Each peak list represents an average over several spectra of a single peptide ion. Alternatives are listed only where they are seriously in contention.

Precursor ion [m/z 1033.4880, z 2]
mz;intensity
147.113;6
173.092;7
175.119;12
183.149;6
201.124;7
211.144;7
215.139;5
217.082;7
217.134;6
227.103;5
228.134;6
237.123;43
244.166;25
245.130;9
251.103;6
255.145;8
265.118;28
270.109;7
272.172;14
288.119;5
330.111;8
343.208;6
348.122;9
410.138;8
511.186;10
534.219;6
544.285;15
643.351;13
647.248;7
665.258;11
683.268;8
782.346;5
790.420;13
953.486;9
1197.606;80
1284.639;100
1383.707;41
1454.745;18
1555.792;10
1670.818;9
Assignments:
173.092 → int(TA)
175.119 → y1
217.082 → int(DT)
217.134 → int(PF-CO)
237.123 → a2
245.130 → int(PF)
255.145 → y2-NH3
265.118 → b2
270.109 → int(DTA-H2O)
272.172 → y2
288.119 → int(DTA)
330.111 → int(MDT-H2O)
343.208 → y3
348.122 → int(MDT)
410.138 → int(YMD)
511.186 → b4
544.285 → y5
643.351 → y6
665.258 → b6-H2O
683.268 → b6
782.346 → b7
790.420 → y7
953.486 → y8
1197.606 → y10
1284.639 → y11
1383.707 → y12
1454.745 → y13
1555.792 → y14
1670.818 → y15
Leading candidate: TYMDTAVSPFYFVSNAPR
Match confidence: almost certain, 99%
Not ruled out: n/a
Theoretical neutral mass: 2064.9615 Da; Bonds covered: 14 of 17; Protein: Cell shape-determining protein MreC (mreC, P16926)

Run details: The sample under study is from Escherichia coli. Fragmentation technique: HCD.